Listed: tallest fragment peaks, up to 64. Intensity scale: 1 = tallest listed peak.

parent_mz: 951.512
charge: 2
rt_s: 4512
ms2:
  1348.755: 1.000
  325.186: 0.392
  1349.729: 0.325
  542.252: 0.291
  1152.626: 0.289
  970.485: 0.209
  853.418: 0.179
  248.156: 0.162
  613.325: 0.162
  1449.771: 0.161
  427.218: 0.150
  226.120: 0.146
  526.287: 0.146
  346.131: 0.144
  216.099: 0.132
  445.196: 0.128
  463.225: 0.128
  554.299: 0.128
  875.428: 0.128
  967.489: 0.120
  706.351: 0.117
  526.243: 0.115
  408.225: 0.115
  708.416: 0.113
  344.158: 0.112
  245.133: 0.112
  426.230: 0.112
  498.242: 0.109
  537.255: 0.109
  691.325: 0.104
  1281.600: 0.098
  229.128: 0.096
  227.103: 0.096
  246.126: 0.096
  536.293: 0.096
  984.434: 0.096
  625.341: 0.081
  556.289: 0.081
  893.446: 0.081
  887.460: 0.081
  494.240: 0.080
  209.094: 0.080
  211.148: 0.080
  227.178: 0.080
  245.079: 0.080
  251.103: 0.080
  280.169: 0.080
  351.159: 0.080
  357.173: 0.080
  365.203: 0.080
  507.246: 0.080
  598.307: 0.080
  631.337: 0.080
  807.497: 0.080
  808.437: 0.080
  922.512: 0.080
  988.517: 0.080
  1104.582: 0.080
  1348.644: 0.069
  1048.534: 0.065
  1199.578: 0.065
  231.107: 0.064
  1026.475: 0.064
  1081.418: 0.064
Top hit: GAPLNTPVTEDVFSLLTK
Probability: 99%
Mods: none | Backbone bonds with an ion: 9 of 17 | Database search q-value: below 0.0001 | Neutral mass: 1901.009 Da | Order taken from the database: G1-P3, L4-N5, P7-V8, F13-L16, T17-K18
Peak annotations: [(248.156, "y2"), (708.416, "y6"), (807.497, "y7"), (922.512, "y8"), (526.287, "y9^2+"), (1152.626, "y10"), (1348.755, "y12"), (1449.771, "y13"), (226.120, "b3"), (554.299, "b6"), (536.293, "b6-18"), (325.186, "internal-PLN"), (427.218, "internal-PVTE"), (445.196, "internal-VTED")]

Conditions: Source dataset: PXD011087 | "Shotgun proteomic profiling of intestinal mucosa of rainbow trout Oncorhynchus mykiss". The sample was prepared from Oncorhynchus mykiss. Experimental condition: material: posterior intestinal mucosa; treatment: Yersinia ruckeri biotype 2 (A7959-11) bath exposure; time: 3 days post exposure; extract: FASP tryptic digest. The proteins were cleaved with trypsin. These spectra were measured on TripleTOF 5600.